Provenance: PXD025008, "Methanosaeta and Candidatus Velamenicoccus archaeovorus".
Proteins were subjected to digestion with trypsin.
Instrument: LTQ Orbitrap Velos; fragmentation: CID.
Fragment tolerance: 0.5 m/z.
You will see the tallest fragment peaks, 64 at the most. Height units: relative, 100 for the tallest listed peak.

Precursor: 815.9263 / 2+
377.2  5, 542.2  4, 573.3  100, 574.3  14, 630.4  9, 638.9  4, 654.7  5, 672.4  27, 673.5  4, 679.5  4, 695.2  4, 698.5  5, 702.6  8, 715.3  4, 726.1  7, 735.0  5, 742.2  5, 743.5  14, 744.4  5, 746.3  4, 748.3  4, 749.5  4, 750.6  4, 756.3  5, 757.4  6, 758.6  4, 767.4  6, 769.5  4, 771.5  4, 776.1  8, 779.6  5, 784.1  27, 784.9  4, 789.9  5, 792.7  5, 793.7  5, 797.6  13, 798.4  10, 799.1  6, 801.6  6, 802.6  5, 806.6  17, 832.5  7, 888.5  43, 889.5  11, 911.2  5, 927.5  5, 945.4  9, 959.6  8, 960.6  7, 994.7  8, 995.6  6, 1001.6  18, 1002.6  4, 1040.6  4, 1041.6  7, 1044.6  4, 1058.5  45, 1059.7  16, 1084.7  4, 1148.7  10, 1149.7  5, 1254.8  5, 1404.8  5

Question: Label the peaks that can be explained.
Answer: y3 = 377.2, y5 = 573.3, y6 = 672.4, y7 = 801.6, y8 = 888.5, y9 = 1001.6, y10 = 1148.7, y11(2+) = 638.9, y13 = 1404.8, b6 = 630.4, b7 = 743.5, b9 = 959.6, b10 = 1058.5, b12 = 1254.8, b10-H2O = 1040.6, b10-NH3 = 1041.6, y5 13C = 574.3, y6 13C = 673.5, b7 13C = 744.4, y8 13C = 889.5, y9 13C = 1002.6, b10 13C = 1059.7, y10 13C = 1149.7

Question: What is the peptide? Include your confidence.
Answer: LLGAQM[Oxidation]ISEVPVSDR - confident, 99%

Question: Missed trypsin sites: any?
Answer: The peptide contains none.

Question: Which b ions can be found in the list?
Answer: b6, b7, b9, b10 and b12.

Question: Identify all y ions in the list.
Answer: y3, y5, y6, y7, y8, y9, y10, y11 and y13.